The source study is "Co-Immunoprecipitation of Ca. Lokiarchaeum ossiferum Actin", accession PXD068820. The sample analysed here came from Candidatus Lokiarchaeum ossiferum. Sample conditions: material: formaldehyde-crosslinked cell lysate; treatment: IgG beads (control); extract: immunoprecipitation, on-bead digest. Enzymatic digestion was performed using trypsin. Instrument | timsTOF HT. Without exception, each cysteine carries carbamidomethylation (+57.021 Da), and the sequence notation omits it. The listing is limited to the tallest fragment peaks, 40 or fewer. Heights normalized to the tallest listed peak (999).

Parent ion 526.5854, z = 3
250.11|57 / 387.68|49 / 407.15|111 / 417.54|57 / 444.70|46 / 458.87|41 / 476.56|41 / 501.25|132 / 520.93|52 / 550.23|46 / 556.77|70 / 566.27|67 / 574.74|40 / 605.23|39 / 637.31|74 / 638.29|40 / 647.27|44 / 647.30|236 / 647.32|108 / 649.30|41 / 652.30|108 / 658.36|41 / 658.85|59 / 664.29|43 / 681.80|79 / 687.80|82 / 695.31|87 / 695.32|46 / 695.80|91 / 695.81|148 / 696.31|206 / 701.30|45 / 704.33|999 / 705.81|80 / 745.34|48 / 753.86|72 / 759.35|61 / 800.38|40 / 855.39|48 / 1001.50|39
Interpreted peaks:
y5: 637.31
y6²⁺: 387.68
y7²⁺: 444.70
y8: 1001.50
y8²⁺: 501.25
y10²⁺: 647.30
y11²⁺: 704.33
y12²⁺: 753.86
y9-H2O²⁺: 556.77
y10-H2O²⁺: 638.29
y11-H2O²⁺: 695.31
y11-NH3²⁺: 695.81
y12-NH3²⁺: 745.34
internal NYE: 407.15
y11-NH3²⁺ iso1: 696.31
Proposed peptide: AVNYELNHHSHEK
Confidence in the match: high, 99%
Modified residues: none
Chemical formula: C68H100N22O22
Monoisotopic mass: 1576.7383 Da
Explained intensity: 62%
Cleavages seen: 7 of 12
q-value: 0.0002
Protein match: H(2):CoB-CoM heterodisulfide,ferredoxin reductase subunit B (NEF87_003525, A0ABY6HV07)
Organism: Candidatus Lokiarchaeum
Order taken from the database: Y4-E5, H9-K13